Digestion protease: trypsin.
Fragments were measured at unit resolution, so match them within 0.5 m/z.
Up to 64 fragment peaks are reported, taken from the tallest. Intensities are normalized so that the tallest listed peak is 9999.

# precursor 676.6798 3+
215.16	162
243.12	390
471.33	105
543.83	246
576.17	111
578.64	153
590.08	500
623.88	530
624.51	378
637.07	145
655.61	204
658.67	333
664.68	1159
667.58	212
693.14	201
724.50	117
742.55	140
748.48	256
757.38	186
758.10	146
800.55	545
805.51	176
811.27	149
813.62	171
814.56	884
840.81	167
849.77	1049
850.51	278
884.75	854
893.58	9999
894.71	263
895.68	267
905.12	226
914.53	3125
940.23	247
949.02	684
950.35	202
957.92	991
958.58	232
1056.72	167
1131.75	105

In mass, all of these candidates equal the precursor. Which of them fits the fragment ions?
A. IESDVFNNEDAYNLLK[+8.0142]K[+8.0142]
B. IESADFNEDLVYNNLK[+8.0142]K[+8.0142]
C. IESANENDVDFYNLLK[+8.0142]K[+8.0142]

Answer: C
Match counts for b and y ions: 7 for A, 7 for B and 11 for C.

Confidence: 99%
Fragment annotation: 693.14 y11^2+; 814.56 y13^2+; 849.77 y14^2+; 893.58 y15^2+; 957.92 y16^2+; 243.12 b2; 748.48 y12-H2O^2+; 949.02 y16-H2O^2+; 884.75 y15-H2O^2+ or y15-NH3^2+